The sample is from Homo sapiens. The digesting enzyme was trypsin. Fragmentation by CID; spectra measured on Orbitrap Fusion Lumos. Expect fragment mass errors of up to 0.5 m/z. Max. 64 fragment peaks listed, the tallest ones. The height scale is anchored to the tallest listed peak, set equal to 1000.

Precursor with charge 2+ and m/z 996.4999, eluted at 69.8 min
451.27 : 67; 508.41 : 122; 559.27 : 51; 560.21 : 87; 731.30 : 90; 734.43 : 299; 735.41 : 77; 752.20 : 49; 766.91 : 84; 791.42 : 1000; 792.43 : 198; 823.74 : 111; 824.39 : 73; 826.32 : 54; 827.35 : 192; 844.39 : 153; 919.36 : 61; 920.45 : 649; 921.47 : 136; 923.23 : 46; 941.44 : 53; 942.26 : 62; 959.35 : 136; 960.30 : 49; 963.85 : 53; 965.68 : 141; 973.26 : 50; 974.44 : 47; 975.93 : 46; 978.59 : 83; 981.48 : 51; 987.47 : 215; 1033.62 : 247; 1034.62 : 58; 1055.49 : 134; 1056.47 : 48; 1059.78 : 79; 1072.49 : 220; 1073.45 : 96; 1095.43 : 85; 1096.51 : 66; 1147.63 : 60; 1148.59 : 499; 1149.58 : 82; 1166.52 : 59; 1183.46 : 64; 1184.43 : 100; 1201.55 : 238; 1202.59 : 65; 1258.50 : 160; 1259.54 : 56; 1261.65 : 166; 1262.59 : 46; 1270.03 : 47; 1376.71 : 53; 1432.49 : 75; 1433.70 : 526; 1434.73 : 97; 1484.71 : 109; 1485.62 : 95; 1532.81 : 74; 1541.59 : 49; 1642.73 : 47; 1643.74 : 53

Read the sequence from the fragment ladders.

Charge 2+ and m/z 996.4999 put the neutral mass of the precursor at 1990.985 Da.

y series (read from the C-terminus; start 19.018, water plus a proton):
y1 451.27: +432.25 = K(+304.21)
y2 508.41: +57.14 = G
y4 734.43: +226.02 = maybe E + P, or L/I + L/I; order not shown
y5 791.42: +56.99 = G
y6 920.45: +129.03 = E
y7 1033.62: +113.17 = L/I
y8 1148.59: +114.97 = D
y9 1261.65: +113.06 = L/I
y10 1376.71: +115.06 = D
y11 1433.70: +56.99 = G
y12 1532.81: +99.11 = V
How far from the last y ion to MH+? 459.18 = unidentified residues

b series read N-terminus first; origin at a proton (1.007):
b? 559.27: +558.26 = unidentified residues
b? 731.30: +172.03 = maybe A + T, or D + G; order not shown
b? 844.39: +113.09 = L/I
b? 959.35: +114.96 = D
b? 1072.49: +113.14 = L/I
b? 1201.55: +129.06 = E
b? 1258.50: +56.95 = G
b? 1484.71: +226.21 = maybe E + P, or L/I + L/I; order not shown
b? 1541.59: +56.88 = G
MH+ minus water minus the last b ion: 432.39 = K(+304.21)

These singly charged ions give only part of the sequence: [459.18]VGDLDLEG[226.21]GK[TMTpro]. Each L may be isoleucine.

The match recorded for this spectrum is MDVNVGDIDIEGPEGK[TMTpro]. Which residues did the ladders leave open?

The gap of 459.18 is MDVN, calculated 459.179.
The gap of 226.21 is PE, calculated 226.095.
Total: 1990.984 Da calculated, 1990.985 Da from the precursor.

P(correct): 0.99
Peak identities: 451.27 (y1); 508.41 (y2); 734.43 (y4); 791.42 (y5); 920.45 (y6); 1033.62 (y7); 1148.59 (y8); 1261.65 (y9); 1376.71 (y10); 1433.70 (y11); 1532.81 (y12); 766.91 (y12++); 559.27 (b5); 731.30 (b7); 844.39 (b8); 959.35 (b9); 1072.49 (b10); 1201.55 (b11); 1258.50 (b12); 1484.71 (b14); 1541.59 (b15); 826.32 (b8-H2O); 827.35 (b8-NH3); 941.44 (b9-H2O); 1055.49 (b10-NH3); 1183.46 (b11-H2O); 1184.43 (b11-NH3); 987.47 (p-H2O++); 735.41 (y4 iso1); 792.43 (y5 iso1); 921.47 (y6 iso1); 960.30 (b9 iso1); 1034.62 (y7 iso1); 1056.47 (b10-NH3 iso1); 1073.45 (b10 iso1); 1149.58 (y8 iso1); 1202.59 (b11 iso1); 1259.54 (b12 iso1); 1262.59 (y9 iso1); 1434.73 (y11 iso1); 1485.62 (b14 iso1)